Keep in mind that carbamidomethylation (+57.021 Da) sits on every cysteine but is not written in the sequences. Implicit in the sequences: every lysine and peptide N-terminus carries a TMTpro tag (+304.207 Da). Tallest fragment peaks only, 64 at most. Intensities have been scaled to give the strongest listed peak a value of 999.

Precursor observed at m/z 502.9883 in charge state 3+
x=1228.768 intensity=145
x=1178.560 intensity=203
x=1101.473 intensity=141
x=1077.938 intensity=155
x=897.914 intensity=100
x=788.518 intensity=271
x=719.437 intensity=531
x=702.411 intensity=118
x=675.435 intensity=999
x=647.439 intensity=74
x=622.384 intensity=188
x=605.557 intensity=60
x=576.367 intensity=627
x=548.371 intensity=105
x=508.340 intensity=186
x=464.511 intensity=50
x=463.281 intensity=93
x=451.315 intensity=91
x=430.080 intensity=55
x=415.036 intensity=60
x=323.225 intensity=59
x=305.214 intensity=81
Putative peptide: TGIVLPNGK
Match confidence: secure, 99%
Modified residues: only the fixed ones; Molecular formula: C56[13C]14H121N13[15N]4O18; From protein: Microtubule-associated protein 1A (MAP1A, P78559); Location: 227-235; Protein's organism: Homo sapiens; Measured neutral mass: 1505.943 Da; Order not fixed by the main ion series: T1-G2
Matched peaks:
675.435  b4
576.367  b3
719.437  y4
788.518  b5
622.384  y3
508.340  y2
702.411  y4-NH3
548.371  a3
463.281  b2
451.315  y1
305.214  intact tag
647.439  a4

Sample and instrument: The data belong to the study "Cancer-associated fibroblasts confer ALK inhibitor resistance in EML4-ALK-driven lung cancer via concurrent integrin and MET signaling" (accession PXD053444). Species of origin: Homo sapiens. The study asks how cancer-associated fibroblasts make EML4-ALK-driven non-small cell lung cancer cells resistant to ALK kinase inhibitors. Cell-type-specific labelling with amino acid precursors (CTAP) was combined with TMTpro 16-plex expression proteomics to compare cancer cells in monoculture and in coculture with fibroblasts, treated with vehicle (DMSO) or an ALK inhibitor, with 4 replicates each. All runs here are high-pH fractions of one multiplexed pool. The sample: run type: fraction series; extract: whole proteome (no phospho-enrichment); tmt channels: vehicle (DMSO) or ALK inhibitor (AL1), monoculture or coculture with fibroblasts, 4 replicates each; fraction: 22. The peptides result from digestion with trypsin. For these measurements the instrument was Q Exactive.